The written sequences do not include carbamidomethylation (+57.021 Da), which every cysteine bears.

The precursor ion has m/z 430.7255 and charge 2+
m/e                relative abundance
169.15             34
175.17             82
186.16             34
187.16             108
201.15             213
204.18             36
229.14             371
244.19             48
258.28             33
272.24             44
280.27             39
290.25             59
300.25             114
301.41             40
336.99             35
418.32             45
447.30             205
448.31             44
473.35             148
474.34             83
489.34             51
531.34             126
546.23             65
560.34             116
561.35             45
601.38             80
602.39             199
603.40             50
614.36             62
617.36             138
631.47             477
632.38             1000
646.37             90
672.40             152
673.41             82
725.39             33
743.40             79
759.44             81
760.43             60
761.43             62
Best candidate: VETIQDR (near certain, 99%)
Mods: none
Formula: C35H61N11O14
Share of listed intensity explained: 44%
Backbone bonds with an ion: 6 of 6
Measured neutral mass: 859.436 Da
Residues whose order the peaks leave open: none
Interpreted peaks: 175.17 (y1) | 201.15 (a2) | 229.14 (b2) | 272.24 (y2-H2O) | 290.25 (y2) | 418.32 (y3) | 531.34 (y4) | 614.36 (y5-H2O) | 632.38 (y5) | 743.40 (y6-H2O) | 761.43 (y6)

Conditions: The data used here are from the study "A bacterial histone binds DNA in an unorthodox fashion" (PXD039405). Recorded for this sample: organism: Bdellovibrio bacteriovorus; material: cells; extract: sucrose gradient top fraction (soluble cytosolic proteins); method: LTQ Orbitrap Velos, CID, 120 min stepped gradient. The enzyme used for digestion was trypsin. The fragments were produced by CID. Fragment masses are of low resolution, good to about 0.5 m/z.